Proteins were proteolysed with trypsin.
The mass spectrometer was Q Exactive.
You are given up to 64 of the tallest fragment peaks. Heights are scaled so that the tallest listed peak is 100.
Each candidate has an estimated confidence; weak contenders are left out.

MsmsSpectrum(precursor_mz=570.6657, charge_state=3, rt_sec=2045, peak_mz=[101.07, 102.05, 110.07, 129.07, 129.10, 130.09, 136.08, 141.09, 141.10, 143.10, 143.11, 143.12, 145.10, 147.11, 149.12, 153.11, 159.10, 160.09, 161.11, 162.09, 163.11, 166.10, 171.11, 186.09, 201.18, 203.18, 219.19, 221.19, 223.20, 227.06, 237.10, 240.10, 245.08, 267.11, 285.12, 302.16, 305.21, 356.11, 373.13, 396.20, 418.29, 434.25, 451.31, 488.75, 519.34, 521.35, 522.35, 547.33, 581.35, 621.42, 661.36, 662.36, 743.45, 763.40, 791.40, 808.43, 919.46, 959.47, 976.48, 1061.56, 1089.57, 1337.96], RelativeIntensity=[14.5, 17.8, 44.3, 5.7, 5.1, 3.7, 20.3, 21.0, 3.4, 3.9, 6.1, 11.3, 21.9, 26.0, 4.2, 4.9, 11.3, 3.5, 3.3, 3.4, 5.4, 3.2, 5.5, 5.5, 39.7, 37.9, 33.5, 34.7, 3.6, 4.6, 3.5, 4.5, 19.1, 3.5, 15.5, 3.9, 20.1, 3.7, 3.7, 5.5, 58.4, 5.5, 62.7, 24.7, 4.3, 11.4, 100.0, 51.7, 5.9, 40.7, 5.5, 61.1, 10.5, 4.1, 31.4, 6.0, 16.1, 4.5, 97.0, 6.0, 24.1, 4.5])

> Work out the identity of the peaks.
y1 451.31
y2 522.35
y3 621.42
b1 418.29
b2 547.33
b3 662.36
b4 791.40
b5 919.46
b6 976.48
b7 1089.57
a2 519.34
a7 1061.56
GL-CO internal 143.12
GL internal 171.11
QG internal 186.09
ED-H2O internal 227.06
ED internal 245.08
DEQ internal 373.13
imm(Q) 101.07
imm(E) 102.05
tag ion 305.21

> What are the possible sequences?
- (itraq8)-LEDEQGLVAK(itraq8) (almost certain, 99%)